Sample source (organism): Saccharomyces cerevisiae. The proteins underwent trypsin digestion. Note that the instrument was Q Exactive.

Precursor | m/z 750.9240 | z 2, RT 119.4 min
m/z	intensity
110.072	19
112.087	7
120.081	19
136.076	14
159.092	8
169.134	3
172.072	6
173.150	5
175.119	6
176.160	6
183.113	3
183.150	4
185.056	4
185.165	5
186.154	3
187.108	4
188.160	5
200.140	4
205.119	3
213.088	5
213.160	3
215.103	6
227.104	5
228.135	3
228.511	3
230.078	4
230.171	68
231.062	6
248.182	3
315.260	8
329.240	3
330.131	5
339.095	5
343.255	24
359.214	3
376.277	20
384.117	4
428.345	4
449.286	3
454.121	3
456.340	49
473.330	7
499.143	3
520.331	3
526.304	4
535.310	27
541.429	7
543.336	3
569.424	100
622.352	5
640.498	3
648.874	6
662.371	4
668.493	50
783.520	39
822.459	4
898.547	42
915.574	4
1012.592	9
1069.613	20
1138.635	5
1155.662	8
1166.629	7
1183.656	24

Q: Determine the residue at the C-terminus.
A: Serine, S.

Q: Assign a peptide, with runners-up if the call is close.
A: (+229.16)-LLIVDDNGNLVS, 99%

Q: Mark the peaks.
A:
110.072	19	?
112.087	7	?
120.081	19	?
136.076	14	?
159.092	8	?
169.134	3	?
172.072	6	internal NG
173.150	5	?
175.119	6	?
176.160	6	?
183.113	3	?
183.150	4	?
185.056	4	?
185.165	5	internal IV-CO
186.154	3	?
187.108	4	y2-H2O
188.160	5	?
200.140	4	internal NL-CO
205.119	3	y2
213.088	5	?
213.160	3	internal IV
215.103	6	internal VD
227.104	5	?
228.135	3	internal NL
228.511	3	?
230.078	4	internal DN
230.171	68	cleaved tag
231.062	6	internal DD
248.182	3	?
315.260	8	a1
329.240	3	?
330.131	5	internal VDD
339.095	5	?
343.255	24	b1
359.214	3	?
376.277	20	?
384.117	4	?
428.345	4	a2
449.286	3	?
454.121	3	?
456.340	49	b2
473.330	7	?
499.143	3	?
520.331	3	?
526.304	4	?
535.310	27	?
541.429	7	a3
543.336	3	?
569.424	100	b3
622.352	5	?
640.498	3	a4
648.874	6	?
662.371	4	?
668.493	50	b4
783.520	39	b5
822.459	4	?
898.547	42	b6
915.574	4	?
1012.592	9	b7
1069.613	20	b8
1138.635	5	?
1155.662	8	a9
1166.629	7	b9-NH3
1183.656	24	b9

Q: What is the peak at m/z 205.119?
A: For m/z 205.119, the assignment is y2: the last 2 residues (VS), charge 1+.